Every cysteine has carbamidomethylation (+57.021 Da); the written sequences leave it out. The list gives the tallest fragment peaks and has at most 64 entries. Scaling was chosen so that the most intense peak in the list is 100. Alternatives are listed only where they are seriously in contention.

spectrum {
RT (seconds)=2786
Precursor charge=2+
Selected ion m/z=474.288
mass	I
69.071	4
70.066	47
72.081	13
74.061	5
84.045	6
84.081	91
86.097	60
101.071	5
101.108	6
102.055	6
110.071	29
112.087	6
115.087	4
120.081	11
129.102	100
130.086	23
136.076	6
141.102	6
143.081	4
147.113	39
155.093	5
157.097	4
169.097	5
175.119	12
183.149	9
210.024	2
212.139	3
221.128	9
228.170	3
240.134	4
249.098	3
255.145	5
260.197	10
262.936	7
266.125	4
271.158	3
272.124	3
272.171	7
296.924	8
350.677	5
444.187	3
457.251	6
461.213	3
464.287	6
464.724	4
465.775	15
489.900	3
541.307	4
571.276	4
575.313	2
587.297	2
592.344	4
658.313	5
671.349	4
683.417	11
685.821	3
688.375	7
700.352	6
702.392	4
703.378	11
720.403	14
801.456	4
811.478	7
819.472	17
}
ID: KVQQGFLK
Est. probability: 99%
Monoisotopic mass: 946.5600 Da
Backbone bonds with an ion: 7 of 7
Termini: one end was not made by the enzyme
Order taken from the database: none
Labelled peaks: y1-18 129.102; immonium K-17 84.081; immonium L/I 86.097; y1 147.113; y1-17 130.086; y7 819.472; precursor-17^2 465.775; y6 720.403; immonium V 72.081; y6-17 703.378; immonium F 120.081; y2 260.197; b6 688.375; immonium Q-17 84.045; a1 101.108; y4 464.287; immonium Q 101.071; y5 592.344; b6-17 671.349; b7 801.456; b5 541.307; b2 228.170; b5^2 271.158; int(QQGF) 461.213; y5-17 575.313

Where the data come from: Species in the dataset: Homo sapiens and Mus musculus. Enzyme used for proteolysis: trypsin. The measurements were made on Q Exactive.